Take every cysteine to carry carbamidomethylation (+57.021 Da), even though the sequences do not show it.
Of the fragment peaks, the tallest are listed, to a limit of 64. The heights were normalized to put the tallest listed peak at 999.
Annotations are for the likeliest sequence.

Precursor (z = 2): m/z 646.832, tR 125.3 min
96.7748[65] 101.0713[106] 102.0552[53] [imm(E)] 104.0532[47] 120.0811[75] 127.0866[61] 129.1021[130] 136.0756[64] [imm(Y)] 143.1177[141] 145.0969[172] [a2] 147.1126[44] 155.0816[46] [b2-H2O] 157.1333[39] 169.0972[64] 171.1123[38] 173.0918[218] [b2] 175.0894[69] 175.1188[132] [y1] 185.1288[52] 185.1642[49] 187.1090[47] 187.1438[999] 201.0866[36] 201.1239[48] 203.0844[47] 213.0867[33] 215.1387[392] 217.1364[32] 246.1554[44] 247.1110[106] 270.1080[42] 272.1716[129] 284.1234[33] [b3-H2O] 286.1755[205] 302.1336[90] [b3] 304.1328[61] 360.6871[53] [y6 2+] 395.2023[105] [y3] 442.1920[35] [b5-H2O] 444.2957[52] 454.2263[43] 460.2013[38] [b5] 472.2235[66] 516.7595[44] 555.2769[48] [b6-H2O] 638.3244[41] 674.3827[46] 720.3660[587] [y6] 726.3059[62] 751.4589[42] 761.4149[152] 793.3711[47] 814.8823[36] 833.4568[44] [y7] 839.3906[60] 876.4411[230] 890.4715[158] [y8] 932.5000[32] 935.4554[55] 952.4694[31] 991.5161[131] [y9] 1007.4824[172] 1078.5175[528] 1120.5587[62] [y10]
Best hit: TAETGLPIDYGR
Confidence in the match: 0.90
Modified residues: none
Chemical formula: C56H89N15O20
Cleavages seen: 7 of 11
Cleavage: one end was not made by the enzyme
Order not shown by the fragments: T1-A2, P7-D9, Y10-G11

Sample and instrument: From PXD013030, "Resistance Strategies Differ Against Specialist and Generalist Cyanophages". The proteins had been digested by trypsin. The mass spectrometer used was Q Exactive, with HCD as the fragmentation method.